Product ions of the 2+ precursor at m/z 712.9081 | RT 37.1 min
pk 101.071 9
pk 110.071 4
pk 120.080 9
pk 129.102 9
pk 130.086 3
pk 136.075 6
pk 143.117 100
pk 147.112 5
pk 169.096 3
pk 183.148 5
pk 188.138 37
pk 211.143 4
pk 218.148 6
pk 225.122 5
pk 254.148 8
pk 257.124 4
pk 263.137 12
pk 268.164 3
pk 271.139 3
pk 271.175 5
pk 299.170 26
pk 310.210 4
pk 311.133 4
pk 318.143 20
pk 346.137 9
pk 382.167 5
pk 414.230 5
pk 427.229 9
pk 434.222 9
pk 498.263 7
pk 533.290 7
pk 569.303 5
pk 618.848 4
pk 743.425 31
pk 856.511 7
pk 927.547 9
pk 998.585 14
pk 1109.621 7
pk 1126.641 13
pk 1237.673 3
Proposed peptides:
- [Carbamidomethyl]-LQQAALPIVSEAK	0.70
Precursor neutral mass: 1423.802 Da
Peak assignments:
101.071 → imm. Q
129.102 → y1-18
130.086 → y1-17
143.117 → a1
147.112 → y1
183.148 → int. LP-28
211.143 → int. LP
218.148 → y2
257.124 → int. QQ
271.139 → int. QAA
271.175 → a2
299.170 → b2
310.210 → int. PIV
427.229 → b3
434.222 → y4
498.263 → b4
533.290 → y5
569.303 → b5
618.848 → y12-18(2+)
743.425 → y7
856.511 → y8
927.547 → y9
998.585 → y10
1109.621 → y11-17
1126.641 → y11
1237.673 → y12-17

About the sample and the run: Conditions of this sample: material: liver. Protease for the digest: trypsin. The data were collected using HCD fragmentation.